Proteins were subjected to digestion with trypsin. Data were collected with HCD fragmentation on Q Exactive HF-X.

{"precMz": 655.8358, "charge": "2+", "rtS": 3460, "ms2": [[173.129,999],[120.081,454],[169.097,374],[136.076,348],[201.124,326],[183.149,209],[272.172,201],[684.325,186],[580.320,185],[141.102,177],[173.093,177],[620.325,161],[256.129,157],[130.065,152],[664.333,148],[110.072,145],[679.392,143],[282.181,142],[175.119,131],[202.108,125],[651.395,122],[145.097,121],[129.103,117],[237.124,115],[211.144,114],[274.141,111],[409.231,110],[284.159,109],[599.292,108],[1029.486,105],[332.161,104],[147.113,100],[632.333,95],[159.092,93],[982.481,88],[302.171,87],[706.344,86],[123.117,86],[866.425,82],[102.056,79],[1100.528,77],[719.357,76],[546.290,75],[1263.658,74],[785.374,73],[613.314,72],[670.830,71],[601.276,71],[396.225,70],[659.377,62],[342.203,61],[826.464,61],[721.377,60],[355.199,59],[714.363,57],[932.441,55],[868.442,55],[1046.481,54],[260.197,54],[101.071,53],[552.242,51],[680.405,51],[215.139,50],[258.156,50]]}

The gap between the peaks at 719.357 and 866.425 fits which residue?
With a residue mass of 147.068, phenylalanine (F) matches the gap of 147.068.

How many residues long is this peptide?
A total of 12 residues.

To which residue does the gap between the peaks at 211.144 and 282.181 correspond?
Peak-to-peak difference 71.037; matches alanine (A), residue mass 71.037.

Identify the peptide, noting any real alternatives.
IPAYFASVEGEK (high, 99%)

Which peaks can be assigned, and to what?
y1 = 147.113, y7 = 719.357, y8 = 866.425, y9 = 1029.486, y10 = 1100.528, y11^2 = 599.292, b2 = 211.144, b3 = 282.181, y1-H2O = 129.103, a2 = 183.149, internal PAY = 332.161, immonium E = 102.056, immonium F = 120.081, immonium Y = 136.076
Further peaks fit a co-eluting peptide: SITATYPALNFTPHQM[Oxidation]R (3+), giving y1 = 175.119, b2 = 201.124, b3 = 302.171, y5 = 684.325, y6 = 785.374, y7 = 932.441, y8 = 1046.481